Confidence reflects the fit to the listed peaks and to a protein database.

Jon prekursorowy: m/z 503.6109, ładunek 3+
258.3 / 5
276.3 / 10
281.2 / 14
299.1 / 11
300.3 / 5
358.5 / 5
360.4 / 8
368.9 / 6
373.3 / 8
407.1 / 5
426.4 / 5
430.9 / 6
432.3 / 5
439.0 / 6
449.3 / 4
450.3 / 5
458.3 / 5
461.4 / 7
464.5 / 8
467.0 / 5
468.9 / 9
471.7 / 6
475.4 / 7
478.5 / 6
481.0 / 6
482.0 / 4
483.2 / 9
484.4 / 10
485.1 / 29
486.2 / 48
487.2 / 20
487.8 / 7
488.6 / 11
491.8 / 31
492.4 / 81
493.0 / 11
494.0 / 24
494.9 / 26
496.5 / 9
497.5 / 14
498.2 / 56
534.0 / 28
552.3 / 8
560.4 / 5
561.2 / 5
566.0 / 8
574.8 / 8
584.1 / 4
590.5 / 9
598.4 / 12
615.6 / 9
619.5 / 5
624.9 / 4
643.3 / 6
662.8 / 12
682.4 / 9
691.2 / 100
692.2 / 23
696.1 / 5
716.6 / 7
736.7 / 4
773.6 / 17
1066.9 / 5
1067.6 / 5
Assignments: 276.3 (y2), 373.3 (y3), 615.6 (y5), 716.6 (y6), 773.6 (y7), 534.0 (y10++), 662.8 (y12++), 691.2 (y13++), 736.7 (b7), 368.9 (b7++), 299.1 (b9+++), 258.3 (y2-H2O), 426.4 (b4-NH3), 619.5 (b6-H2O)
ID: KGEKPPVGTQNPTR
Confidence: 0.99
Formula: C64H109N21O21
Precursor error: +0.1 ppm
Explained intensity: 27%
Bonds covered: 8 of 13
Order taken from the database: E3-K4, P5-V7, Q10-N11, T13-R14

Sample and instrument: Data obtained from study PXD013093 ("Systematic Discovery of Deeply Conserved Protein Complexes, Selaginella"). Taxonomy: Selaginella moellendorffii. Proteins were digested with trypsin. Acquisition was done on Orbitrap Fusion Lumos. Expect fragment mass errors of up to 0.5 m/z.